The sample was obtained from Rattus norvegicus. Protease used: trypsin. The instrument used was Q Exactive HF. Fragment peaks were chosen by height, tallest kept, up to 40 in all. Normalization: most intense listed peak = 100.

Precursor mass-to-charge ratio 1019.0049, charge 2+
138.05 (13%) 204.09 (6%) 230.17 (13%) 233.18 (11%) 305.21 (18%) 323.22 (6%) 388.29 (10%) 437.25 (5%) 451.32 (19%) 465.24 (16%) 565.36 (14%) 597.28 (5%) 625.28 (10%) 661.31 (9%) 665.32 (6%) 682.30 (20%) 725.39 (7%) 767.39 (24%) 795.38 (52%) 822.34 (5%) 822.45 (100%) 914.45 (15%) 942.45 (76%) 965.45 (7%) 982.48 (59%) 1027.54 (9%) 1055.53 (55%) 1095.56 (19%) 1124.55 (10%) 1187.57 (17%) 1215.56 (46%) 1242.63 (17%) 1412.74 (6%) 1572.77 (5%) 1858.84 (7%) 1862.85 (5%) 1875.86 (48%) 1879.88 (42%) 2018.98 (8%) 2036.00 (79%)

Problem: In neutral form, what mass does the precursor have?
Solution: 2035.995 Da, from (m/z − 1.00728) × 2.

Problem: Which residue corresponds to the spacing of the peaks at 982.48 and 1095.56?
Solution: The gap equals 113.08 and corresponds to leucine or isoleucine (L/I), which has a residue mass of 113.08.

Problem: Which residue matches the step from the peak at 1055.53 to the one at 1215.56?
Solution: The peaks are 160.03 apart, matching cysteine (C) with carbamidomethylation with residue mass 160.03.

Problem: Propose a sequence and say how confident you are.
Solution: [TMTpro]-C[Carbamidomethyl]C[Carbamidomethyl]GLFIC[Carbamidomethyl]PC[Carbamidomethyl]NK[TMTpro] (99%)

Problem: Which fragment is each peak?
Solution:
  451.32 y1
  565.36 y2
  725.39 y3
  822.45 y4
  982.48 y5
  1095.56 y6
  1242.63 y7
  1412.74 y9
  1572.77 y10
  465.24 b1
  625.28 b2
  682.30 b3
  795.38 b4
  942.45 b5
  1055.53 b6
  1215.56 b7
  965.45 y5-NH3
  437.25 a1
  597.28 a2
  767.39 a4
  914.45 a5
  1027.54 a6
  1187.57 a7
  305.21 intact tag

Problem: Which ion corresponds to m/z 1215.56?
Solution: m/z 1215.56 represents b7, namely the first 7 residues (CCGLFIC), charge 1+.

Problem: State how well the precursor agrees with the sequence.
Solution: m/z (calc) = 1019.0053; error = -0.4 ppm.